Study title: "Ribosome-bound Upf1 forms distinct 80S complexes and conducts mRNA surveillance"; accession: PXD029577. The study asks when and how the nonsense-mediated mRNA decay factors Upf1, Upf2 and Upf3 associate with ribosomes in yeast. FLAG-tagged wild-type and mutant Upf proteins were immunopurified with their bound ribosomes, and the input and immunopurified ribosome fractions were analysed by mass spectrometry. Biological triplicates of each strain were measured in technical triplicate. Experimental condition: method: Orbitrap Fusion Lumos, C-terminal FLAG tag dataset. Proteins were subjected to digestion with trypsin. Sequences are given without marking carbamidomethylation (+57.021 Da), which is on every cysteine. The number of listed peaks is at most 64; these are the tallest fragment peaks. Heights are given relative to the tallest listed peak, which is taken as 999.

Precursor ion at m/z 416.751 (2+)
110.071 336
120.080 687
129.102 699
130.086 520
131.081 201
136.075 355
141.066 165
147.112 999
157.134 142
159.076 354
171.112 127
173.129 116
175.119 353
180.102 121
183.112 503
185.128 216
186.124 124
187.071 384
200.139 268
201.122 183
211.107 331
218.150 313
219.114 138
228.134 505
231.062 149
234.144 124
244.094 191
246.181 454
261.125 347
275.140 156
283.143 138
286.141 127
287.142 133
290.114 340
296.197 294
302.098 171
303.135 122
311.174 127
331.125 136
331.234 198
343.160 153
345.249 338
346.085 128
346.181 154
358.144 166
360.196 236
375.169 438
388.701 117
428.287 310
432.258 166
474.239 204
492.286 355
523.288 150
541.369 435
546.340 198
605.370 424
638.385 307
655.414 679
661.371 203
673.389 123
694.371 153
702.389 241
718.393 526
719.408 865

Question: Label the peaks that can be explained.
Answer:
147.11: y1
719.41: y6
129.10: y1-H2O
655.41: y6-CH4SO
130.09: y1-NH3
228.13: b2
246.18: y2
375.17: int. NIM[Oxidation]
541.37: y5-CH4SO
605.37: y5
492.29: y4
345.25: y3
211.11: b2-NH3
428.29: y4-CH4SO
200.14: a2
702.39: y6-NH3
360.20: int. IM[Oxidation]V
474.24: int. NIM[Oxidation]V
346.18: int. M[Oxidation]VV

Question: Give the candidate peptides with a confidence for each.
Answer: LNIM[Oxidation]VVK
Confidence in the match: 0.99
Could also be: n/a

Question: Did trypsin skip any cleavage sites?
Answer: The peptide contains none.

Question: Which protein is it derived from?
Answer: T-complex protein 1 subunit delta (CCT4, P39078), residues 308 to 314.